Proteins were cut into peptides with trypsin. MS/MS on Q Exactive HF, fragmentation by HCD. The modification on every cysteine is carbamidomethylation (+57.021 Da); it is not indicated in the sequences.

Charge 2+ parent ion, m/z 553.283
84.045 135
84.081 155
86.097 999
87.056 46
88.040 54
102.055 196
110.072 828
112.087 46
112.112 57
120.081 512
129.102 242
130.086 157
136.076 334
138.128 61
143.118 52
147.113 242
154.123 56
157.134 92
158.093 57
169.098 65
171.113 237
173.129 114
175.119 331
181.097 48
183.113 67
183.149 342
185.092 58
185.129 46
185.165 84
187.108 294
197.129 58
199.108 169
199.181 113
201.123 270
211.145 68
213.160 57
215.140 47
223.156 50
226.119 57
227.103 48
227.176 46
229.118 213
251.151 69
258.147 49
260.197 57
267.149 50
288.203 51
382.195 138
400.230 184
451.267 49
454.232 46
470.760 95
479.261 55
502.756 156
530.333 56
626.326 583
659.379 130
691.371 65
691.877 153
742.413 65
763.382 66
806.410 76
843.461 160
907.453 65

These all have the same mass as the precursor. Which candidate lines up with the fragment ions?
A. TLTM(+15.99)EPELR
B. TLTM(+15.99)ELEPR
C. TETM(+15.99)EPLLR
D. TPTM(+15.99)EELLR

D.

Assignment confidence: 99%
Matched peaks: 84.045 Imm-E-H2O, 86.097 Imm-L/I, 102.055 Imm-E, 112.087 Imm-R-NH3, 158.093 y1-NH3, 171.113 a2, 175.119 y1, 181.097 b2-H2O, 199.108 b2, 288.203 y2, 454.232 y7 2+, 470.760 y8-CH4SO 2+, 502.756 y8 2+, 530.333 y4, 659.379 y5, 742.413 y6-CH4SO, 806.410 y6, 843.461 y7-CH4SO, 907.453 y7